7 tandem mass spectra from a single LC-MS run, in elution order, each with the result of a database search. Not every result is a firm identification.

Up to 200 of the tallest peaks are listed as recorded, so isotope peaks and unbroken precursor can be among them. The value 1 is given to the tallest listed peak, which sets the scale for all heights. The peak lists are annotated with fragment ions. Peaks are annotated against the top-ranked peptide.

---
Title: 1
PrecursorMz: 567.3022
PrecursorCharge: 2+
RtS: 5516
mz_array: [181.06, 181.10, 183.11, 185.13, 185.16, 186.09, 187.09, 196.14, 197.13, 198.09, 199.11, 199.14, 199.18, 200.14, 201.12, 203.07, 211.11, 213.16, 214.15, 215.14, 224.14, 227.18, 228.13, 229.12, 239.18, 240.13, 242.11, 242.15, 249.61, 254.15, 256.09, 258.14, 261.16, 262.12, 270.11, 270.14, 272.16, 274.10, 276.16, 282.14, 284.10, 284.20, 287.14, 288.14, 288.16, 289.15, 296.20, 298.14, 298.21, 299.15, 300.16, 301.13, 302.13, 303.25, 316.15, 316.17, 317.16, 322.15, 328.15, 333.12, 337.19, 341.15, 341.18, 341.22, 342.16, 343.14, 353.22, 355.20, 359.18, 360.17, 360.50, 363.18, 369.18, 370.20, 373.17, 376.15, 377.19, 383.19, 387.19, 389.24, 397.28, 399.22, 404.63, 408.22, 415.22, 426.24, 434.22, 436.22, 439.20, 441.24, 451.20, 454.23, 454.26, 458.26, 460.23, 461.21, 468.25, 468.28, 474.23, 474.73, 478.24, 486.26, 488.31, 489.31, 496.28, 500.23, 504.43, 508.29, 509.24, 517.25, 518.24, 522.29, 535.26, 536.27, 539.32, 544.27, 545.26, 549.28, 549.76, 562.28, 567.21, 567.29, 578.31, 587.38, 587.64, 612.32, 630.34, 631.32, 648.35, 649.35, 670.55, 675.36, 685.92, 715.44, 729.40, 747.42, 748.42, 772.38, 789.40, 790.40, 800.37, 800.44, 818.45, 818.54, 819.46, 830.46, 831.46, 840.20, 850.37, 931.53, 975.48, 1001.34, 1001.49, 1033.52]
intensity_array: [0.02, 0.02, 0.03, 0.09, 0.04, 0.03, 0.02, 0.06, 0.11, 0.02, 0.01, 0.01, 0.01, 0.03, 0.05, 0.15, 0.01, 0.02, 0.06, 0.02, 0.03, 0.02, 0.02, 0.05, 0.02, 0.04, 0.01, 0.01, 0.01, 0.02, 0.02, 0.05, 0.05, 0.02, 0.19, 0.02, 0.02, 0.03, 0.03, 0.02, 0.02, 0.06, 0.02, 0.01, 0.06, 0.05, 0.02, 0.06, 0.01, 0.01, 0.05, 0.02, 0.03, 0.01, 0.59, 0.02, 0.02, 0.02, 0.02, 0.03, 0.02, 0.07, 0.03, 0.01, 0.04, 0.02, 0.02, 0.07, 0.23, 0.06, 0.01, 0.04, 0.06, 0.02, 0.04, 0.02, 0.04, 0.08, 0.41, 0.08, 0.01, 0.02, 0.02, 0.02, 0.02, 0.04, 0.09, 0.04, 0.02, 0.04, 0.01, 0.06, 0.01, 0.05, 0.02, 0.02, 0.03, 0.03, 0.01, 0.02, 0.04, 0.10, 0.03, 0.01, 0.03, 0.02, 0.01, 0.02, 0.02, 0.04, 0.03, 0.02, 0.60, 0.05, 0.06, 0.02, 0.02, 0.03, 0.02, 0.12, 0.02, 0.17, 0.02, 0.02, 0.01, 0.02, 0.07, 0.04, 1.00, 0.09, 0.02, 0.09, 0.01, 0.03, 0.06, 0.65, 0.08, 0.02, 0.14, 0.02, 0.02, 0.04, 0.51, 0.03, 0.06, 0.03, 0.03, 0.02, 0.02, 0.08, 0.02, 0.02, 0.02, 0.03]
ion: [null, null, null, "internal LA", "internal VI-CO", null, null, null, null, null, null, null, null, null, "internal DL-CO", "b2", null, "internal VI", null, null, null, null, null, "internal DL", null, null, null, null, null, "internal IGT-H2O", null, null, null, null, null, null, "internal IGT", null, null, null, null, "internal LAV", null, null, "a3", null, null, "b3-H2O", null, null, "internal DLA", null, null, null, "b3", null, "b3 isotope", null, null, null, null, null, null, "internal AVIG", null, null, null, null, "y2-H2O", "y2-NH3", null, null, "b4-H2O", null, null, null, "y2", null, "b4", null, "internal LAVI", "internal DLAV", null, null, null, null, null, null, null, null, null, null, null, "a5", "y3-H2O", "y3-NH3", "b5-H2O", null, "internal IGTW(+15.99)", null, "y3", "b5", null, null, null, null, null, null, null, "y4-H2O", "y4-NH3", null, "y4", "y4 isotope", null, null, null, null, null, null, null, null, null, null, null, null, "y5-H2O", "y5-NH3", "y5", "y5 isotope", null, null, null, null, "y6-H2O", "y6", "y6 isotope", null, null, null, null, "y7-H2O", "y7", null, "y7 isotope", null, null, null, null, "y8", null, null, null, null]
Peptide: SDLAVIGTW(+15.99)R
ID confidence: fair

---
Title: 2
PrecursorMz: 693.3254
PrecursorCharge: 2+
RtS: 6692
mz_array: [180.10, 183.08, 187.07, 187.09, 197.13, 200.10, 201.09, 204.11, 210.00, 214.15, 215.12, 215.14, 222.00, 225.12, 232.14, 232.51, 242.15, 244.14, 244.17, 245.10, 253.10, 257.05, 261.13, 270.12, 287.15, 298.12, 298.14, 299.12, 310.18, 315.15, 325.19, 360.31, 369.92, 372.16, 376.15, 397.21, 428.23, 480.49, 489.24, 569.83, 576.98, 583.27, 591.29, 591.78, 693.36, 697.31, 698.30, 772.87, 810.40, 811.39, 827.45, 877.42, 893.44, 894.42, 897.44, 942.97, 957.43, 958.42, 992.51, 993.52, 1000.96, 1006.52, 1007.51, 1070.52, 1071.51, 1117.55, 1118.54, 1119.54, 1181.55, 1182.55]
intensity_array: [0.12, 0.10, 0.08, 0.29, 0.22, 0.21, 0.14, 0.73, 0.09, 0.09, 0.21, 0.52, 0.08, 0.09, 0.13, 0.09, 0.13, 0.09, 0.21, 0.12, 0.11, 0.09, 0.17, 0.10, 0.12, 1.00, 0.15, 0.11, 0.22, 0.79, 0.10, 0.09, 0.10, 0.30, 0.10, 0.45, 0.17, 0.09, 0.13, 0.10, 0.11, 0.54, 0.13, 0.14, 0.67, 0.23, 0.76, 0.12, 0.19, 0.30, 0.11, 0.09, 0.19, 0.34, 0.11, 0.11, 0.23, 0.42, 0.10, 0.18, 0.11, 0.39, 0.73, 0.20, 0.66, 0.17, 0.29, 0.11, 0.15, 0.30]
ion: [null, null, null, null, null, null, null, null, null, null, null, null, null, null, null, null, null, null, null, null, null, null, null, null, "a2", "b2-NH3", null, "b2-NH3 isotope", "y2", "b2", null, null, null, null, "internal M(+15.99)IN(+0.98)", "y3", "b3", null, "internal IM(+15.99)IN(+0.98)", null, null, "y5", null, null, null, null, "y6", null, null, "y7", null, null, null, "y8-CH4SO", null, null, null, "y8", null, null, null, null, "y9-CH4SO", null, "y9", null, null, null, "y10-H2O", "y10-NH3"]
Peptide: WQIM(+15.99)IN(+0.98)GESYK
ID confidence: firm
Elemental formula: C62H92N14O20S
Calculated mass: 1384.6333 Da
Share of listed intensity explained: 44%
Backbone bonds with an ion: 7 of 10
Species: Chlorobaculum tepidum
Order taken from the database: W1-Q2, G7-E8, Y10-K11

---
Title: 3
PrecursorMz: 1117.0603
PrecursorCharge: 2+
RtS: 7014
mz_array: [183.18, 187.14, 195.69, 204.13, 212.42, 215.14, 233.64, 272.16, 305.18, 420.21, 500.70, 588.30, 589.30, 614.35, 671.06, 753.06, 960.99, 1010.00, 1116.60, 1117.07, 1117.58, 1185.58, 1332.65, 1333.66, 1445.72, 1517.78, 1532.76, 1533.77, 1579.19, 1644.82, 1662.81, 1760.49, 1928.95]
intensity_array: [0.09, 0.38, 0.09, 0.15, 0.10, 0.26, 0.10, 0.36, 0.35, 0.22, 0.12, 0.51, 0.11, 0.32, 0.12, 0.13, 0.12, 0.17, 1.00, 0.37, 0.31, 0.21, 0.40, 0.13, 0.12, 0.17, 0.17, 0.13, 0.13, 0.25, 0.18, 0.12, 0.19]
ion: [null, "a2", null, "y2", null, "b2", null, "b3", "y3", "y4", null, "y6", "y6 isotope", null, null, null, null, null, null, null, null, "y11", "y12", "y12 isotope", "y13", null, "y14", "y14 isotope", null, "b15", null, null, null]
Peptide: TLGLGEESIFSRPEQPADTGK as its M+1 isotope
ID confidence: firm
Elemental formula: C96H154N26O35
Calculated mass: 2231.1070 Da
Share of listed intensity explained: 49%
Backbone bonds with an ion: 10 of 20
Species: Chlorobaculum tepidum
Order taken from the database: T1-L2, L4-E7, S11-Q15, P16-A17, G20-K21

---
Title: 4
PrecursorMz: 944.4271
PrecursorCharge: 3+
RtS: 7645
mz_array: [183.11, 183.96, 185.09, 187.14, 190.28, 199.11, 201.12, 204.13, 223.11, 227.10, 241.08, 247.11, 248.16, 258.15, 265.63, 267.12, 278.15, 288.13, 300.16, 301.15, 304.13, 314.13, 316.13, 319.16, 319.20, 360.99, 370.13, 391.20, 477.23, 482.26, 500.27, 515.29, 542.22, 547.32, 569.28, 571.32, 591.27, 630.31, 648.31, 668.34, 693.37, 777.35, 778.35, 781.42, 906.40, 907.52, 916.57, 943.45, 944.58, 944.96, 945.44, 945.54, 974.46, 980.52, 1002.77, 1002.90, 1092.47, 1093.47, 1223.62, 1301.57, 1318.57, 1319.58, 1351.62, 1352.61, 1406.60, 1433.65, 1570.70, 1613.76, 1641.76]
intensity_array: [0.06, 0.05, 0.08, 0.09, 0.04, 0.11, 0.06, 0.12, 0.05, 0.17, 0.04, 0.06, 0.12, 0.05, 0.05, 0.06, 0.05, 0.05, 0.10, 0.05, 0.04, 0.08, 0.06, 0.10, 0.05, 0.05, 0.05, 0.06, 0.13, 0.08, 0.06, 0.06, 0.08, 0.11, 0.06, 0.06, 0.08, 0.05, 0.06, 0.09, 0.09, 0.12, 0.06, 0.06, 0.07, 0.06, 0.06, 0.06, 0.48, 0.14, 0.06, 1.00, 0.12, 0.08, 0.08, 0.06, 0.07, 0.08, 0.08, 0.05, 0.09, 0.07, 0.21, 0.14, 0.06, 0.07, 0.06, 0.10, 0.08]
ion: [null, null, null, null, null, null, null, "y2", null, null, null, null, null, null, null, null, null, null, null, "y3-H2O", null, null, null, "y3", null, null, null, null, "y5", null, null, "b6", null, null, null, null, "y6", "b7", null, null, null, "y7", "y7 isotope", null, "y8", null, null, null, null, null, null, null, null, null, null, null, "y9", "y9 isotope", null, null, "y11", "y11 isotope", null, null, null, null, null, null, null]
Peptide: VGISSADASSTSYTVSPEWEWNSAN(+0.98)GK
ID confidence: good
Elemental formula: C122H179N31O47
Calculated mass: 2830.2570 Da
Share of listed intensity explained: 17%
Backbone bonds with an ion: 10 of 26
Species: Chlorobaculum tepidum
Order taken from the database: V1-A6, A8-S16, P17-E18, S23-A24, G26-K27

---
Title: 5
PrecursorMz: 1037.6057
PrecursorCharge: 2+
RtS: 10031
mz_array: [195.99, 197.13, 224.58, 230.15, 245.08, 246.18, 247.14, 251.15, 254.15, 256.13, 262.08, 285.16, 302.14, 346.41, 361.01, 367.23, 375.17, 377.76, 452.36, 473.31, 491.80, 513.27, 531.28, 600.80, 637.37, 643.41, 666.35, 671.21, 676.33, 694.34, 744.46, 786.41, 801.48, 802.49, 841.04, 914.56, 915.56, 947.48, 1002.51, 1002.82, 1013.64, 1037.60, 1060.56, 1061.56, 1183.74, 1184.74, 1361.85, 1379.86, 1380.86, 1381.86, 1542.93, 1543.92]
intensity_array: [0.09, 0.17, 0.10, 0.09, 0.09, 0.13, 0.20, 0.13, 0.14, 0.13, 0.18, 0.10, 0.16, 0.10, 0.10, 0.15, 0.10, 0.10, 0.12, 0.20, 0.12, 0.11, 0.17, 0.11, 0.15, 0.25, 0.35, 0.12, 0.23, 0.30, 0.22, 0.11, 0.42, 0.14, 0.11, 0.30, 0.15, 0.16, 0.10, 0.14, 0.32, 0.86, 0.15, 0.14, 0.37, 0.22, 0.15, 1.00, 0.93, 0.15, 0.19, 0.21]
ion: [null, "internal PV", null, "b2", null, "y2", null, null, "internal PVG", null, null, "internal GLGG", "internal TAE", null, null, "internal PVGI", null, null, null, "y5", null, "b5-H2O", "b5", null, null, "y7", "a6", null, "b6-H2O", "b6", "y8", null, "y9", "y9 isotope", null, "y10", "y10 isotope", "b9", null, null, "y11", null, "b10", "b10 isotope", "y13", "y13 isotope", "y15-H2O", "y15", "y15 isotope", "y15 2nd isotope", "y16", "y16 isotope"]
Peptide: KTTAEYPVGIVLGTGLGGLVK as its M+1 isotope
ID confidence: firm
Elemental formula: C95H161N23O28
Calculated mass: 2072.1881 Da
Share of listed intensity explained: 70%
Backbone bonds with an ion: 12 of 20
Species: Chlorobaculum tepidum
Order taken from the database: K1-T2, T3-E5, P7-V8, G15-L16, G17-L19, V20-K21

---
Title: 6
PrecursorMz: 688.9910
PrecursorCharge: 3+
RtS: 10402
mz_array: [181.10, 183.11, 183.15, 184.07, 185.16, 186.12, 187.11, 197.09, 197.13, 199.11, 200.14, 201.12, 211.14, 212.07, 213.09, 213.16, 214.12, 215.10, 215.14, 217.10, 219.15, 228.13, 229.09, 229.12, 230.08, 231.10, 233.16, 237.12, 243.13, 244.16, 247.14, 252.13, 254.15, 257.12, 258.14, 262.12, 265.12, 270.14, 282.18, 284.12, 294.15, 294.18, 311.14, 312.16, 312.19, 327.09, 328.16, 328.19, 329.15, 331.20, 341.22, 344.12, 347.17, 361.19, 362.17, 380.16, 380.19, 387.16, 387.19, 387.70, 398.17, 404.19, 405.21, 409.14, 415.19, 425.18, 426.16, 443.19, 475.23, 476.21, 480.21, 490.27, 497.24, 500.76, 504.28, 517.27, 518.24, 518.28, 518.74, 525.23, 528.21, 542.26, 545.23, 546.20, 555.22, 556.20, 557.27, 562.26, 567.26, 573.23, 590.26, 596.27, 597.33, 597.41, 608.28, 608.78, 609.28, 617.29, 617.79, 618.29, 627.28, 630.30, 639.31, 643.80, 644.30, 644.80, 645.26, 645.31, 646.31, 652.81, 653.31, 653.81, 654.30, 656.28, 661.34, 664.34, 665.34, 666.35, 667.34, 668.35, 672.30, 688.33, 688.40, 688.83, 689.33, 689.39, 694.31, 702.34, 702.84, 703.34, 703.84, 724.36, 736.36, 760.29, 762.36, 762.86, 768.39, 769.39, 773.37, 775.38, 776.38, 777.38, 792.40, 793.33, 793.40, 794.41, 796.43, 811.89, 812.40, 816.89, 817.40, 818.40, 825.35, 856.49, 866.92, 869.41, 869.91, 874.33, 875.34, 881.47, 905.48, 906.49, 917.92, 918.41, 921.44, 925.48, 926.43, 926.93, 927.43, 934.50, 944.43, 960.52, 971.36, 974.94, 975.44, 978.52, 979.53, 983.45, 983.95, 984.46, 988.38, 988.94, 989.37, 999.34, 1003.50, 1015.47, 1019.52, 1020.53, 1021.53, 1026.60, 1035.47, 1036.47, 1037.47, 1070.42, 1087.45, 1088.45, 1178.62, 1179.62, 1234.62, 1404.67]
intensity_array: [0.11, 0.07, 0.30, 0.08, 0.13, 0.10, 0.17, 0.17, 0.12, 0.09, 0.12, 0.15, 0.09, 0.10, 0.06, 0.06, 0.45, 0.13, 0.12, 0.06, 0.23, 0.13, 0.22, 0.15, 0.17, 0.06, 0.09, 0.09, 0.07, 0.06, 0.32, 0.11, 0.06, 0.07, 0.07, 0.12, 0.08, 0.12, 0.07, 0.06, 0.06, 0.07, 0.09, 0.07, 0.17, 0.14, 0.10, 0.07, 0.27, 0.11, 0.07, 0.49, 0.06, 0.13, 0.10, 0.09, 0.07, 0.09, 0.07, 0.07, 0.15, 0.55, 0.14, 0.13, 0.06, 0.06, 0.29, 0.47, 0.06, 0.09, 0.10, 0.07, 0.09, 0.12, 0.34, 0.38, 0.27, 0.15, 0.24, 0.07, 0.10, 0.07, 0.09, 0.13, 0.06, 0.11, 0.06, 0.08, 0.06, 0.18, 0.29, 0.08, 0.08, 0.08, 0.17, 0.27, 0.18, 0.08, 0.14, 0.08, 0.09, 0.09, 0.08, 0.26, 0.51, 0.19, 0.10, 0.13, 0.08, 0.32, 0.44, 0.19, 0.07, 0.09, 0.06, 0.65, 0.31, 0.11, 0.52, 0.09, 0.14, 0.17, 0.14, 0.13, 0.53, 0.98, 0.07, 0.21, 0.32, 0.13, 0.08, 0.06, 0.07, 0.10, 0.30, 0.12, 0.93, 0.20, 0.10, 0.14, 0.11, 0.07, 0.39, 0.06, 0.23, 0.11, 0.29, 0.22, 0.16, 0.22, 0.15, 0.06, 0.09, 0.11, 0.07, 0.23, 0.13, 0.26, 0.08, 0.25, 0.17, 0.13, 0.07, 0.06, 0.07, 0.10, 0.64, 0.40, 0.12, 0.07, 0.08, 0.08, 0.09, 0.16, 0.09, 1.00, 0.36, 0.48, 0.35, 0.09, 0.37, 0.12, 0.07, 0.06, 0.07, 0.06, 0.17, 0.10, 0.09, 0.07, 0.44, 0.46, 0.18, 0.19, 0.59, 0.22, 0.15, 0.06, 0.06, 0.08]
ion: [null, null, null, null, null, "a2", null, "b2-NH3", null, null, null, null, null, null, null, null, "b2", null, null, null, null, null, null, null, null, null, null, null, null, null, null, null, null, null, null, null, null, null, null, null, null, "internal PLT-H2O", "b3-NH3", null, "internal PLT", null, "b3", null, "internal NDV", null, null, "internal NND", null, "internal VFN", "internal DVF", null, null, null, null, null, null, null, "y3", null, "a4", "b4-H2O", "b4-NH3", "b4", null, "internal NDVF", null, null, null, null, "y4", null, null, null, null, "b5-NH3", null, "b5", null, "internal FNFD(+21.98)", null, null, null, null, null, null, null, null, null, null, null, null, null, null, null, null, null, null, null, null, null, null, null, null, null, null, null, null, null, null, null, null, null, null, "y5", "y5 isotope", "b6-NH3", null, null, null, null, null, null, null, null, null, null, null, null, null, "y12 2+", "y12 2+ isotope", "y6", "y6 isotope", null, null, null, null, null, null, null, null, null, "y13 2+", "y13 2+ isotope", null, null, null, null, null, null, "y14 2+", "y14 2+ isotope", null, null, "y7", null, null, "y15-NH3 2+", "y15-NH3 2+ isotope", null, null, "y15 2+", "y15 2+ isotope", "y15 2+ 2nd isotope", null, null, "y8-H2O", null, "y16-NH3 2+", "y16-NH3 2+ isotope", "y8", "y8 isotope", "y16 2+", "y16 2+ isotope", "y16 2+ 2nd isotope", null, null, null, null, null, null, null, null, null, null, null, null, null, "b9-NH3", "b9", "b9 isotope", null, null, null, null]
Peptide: VNNDVFNFDPLTYVTER plus a sodium ion in place of a proton (+21.982 Da), site not determined
ID confidence: good
Species: Chlorobaculum tepidum

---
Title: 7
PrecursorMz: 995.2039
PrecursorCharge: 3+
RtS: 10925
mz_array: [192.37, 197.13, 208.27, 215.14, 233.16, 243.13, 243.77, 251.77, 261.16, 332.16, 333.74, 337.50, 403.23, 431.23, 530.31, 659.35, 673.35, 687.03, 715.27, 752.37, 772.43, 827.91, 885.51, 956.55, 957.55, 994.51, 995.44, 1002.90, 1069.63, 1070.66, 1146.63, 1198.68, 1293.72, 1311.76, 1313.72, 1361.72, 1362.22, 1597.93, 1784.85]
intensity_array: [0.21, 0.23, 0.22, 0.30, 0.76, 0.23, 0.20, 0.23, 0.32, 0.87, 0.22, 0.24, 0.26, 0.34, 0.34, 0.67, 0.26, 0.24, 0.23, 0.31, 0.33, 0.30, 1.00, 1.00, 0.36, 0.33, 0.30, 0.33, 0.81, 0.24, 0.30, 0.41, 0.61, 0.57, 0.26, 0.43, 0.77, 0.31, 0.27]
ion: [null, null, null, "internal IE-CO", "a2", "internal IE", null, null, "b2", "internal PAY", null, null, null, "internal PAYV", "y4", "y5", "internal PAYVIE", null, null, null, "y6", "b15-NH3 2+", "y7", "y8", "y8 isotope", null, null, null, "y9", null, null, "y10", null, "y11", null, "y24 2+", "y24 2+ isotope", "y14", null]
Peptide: FIPAYVIEAHEDASKLELALIENIQR as its M+1 isotope
ID confidence: good
Elemental formula: C136H216N34O41
Calculated mass: 2981.5862 Da
Share of listed intensity explained: 66%
Backbone bonds with an ion: 10 of 25
Species: Chlorobaculum tepidum
Order taken from the database: F1-I2, P3-D12, A13-K15, N23-R26

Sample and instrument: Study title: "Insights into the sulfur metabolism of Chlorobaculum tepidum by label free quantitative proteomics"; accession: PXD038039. The sample derives from Chlorobaculum tepidum TLS. Label-free proteomics of the green sulfur bacterium Chlorobaculum tepidum at different metabolic states: sulfur production (10 h), start (20 h) and end (40 h) of sulfur consumption after incubation. Whole cell lysates and purified extracellular sulfur globules were analysed. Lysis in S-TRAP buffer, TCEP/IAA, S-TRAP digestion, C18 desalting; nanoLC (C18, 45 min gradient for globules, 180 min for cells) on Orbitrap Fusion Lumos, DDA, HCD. Experimental condition: material: whole cell lysate; time: 20 hours post incubation. The protease used was trypsin. Fragmentation method: HCD.